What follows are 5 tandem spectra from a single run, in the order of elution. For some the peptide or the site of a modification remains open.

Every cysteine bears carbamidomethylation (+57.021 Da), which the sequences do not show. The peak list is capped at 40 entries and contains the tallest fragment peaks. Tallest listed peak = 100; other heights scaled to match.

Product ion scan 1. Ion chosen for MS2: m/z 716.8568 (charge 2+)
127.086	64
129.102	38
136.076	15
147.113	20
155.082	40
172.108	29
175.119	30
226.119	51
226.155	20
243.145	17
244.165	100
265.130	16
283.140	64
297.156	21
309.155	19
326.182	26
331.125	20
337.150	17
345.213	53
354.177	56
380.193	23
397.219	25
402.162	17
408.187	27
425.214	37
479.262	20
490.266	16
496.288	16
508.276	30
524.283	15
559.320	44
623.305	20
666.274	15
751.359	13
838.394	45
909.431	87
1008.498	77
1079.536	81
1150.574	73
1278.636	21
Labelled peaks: 147.11 -> y1 +K, 244.17 -> y2 +P, 345.21 -> y3 +T, 508.28 -> y4 +Y, 623.31 -> y5 +N[+0.9840], 751.36 -> y6 +Q, 838.39 -> y7 +S, 909.43 -> y8 +A, 1008.50 -> y9 +V, 1079.54 -> y10 +A, 1150.57 -> y11 +A, 1278.64 -> y12 +Q, 155.08 -> b2 +GP, 283.14 -> b3 +Q, 354.18 -> b4 +A, 425.21 -> b5 +A, 524.28 -> b6 +V, 129.10 -> y1-H2O, 226.16 -> y2-H2O, 490.27 -> y4-H2O, 265.13 -> b3-H2O, 337.15 -> b4-NH3, 408.19 -> b5-NH3, 127.09 -> a2, 326.18 -> a4, 397.22 -> a5, 496.29 -> a6, 226.12 -> int. PQ, 297.16 -> int. PQA, 331.13 -> int. SQN[+0.9840], 402.16 -> int. ASQN[+0.9840], 136.08 -> immonium Y
Assignment: GPQAAVASQN[+0.9840]YTPK (95%)

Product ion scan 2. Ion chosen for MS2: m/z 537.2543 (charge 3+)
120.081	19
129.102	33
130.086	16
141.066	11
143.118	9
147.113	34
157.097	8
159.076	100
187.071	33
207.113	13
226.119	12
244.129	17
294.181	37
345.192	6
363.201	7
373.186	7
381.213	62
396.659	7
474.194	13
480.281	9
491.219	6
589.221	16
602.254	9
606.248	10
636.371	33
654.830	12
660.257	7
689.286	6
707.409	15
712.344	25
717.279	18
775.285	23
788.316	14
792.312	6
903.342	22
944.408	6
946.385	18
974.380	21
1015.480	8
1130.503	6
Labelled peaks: 147.11 -> y1 +K, 294.18 -> y2 +F, 381.21 -> y3 +S, 480.28 -> y4 +V, 636.37 -> y6 +VG, 707.41 -> y7 +A, 654.83 -> y12++, 712.34 -> y13++ +D, 187.07 -> b2 +DA, 660.26 -> b6, 775.29 -> b7 +D, 903.34 -> b8 +Q, 974.38 -> b9 +A, 129.10 -> y1-H2O, 130.09 -> y1-NH3, 363.20 -> y3-H2O, 159.08 -> a2, 946.39 -> a9, 157.10 -> int. VG, 226.12 -> int. GVS-H2O, 244.13 -> int. GVS, 474.19 -> int. DSRN[+0.9840], 120.08 -> immonium F
Assignment: DADSRN[+0.9840]DQAVGVSFK (99%)

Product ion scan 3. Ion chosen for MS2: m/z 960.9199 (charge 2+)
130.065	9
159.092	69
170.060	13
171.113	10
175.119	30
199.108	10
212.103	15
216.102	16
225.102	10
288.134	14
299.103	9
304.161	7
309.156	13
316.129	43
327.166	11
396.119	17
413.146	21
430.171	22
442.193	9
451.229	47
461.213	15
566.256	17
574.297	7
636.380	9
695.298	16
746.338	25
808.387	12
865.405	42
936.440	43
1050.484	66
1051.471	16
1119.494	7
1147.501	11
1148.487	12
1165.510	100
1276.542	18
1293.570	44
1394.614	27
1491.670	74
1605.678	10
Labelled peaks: 175.12 -> y1 +R, 304.16 -> y2 +E, 451.23 -> y3 +F, 566.26 -> y4 +D, 695.30 -> y5 +E, 808.39 -> y6 +L, 865.41 -> y7 +G, 936.44 -> y8 +A, 1051.47 -> y9 +N[+0.9840], 1165.51 -> y10 +N, 1293.57 -> y11 +Q, 1394.61 -> y12 +T, 1491.67 -> y13 +P, 746.34 -> y13++, 316.13 -> b2 +WE, 430.17 -> b3 +N, 1147.50 -> y10-H2O, 1148.49 -> y10-NH3, 1276.54 -> y11-NH3, 413.15 -> b3-NH3, 288.13 -> a2, 171.11 -> int. GL, 199.11 -> int. PT, 212.10 -> int. NP, 309.16 -> int. PTQ-H2O, 327.17 -> int. PTQ, 442.19 -> int. ENPT, 159.09 -> immonium W
Assignment: WENPTQNN[+0.9840]AGLEDFER (55%); WENPTQN[+0.9840]NAGLEDFER (40%)

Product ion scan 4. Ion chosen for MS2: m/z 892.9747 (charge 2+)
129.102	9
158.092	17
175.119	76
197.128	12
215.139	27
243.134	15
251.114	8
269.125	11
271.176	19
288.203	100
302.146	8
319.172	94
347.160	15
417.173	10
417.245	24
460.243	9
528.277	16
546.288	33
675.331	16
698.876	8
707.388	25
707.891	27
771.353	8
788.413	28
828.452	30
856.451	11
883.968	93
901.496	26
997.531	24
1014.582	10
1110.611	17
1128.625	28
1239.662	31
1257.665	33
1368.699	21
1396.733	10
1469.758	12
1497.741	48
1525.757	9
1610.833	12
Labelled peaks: 175.12 -> y1 +R, 288.20 -> y2 +L, 417.25 -> y3 +E, 546.29 -> y4 +E, 675.33 -> y5 +E, 788.41 -> y6 +L, 901.50 -> y7 +L, 1014.58 -> y8 +L, 1128.63 -> y9 +N, 1257.67 -> y10 +E, 707.39 -> y11++ +R, 828.45 -> y13++ +LE, 243.13 -> b2 +EL, 528.28 -> b4 +ER, 997.53 -> b8, 1110.61 -> b9 +L, 1239.66 -> b10 +E, 1368.70 -> b11 +E, 1497.74 -> b12 +E, 1610.83 -> b13 +L, 158.09 -> y1-NH3, 271.18 -> y2-NH3, 1396.73 -> y11-NH3, 698.88 -> y11-NH3++, 215.14 -> a2, 883.97 -> precursor-H2O++, 707.89 -> y11++ iso1
Assignment: ELERENLLLEEELR (99%)

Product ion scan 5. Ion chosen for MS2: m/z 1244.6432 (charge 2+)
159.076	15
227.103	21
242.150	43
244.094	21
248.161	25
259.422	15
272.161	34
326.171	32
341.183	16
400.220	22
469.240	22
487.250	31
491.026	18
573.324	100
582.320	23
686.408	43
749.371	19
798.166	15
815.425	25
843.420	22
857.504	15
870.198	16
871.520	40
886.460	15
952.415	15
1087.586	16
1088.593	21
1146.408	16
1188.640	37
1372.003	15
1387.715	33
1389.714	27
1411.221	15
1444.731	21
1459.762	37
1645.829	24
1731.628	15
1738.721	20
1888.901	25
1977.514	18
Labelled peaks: 248.16 -> y2 +TK, 573.32 -> y5 +PEV, 686.41 -> y6 +L, 871.52 -> y8 +GK, 1087.59 -> y10 +TD, 1188.64 -> y11 +T, 1459.76 -> y14 +AAQ[+0.9840], 1645.83 -> y15 +W, 1888.90 -> y17 +NE, 159.08 -> b2 +SA, 272.16 -> b3 +L, 400.22 -> b4 +Q, 487.25 -> b5 +S, 843.42 -> b8 +INE, 469.24 -> b5-H2O, 582.32 -> b6-H2O, 815.43 -> a8, 227.10 -> int. PE, 242.15 -> int. LQ, 244.09 -> int. NE, 326.17 -> int. PEV, 1088.59 -> y10 iso1
Assignment: SALQSINEWAAQ[+0.9840]TTDGKLPEVTK (55%); SALQSINEWAAQTTDGKLPEVTK isolated at M+1 (35%)

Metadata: Sample species: Homo sapiens. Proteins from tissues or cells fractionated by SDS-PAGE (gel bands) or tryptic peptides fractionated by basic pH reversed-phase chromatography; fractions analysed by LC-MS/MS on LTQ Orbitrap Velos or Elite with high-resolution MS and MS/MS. Conditions of this sample: clinical group: histologically normal; time: adult; material: urinary bladder; extract: basic reversed-phase peptide fractionation; method: basic reversed-phase fractionation, LTQ Orbitrap Elite; fraction: 20. enzyme=trypsin. Peptide fragmentation: HCD.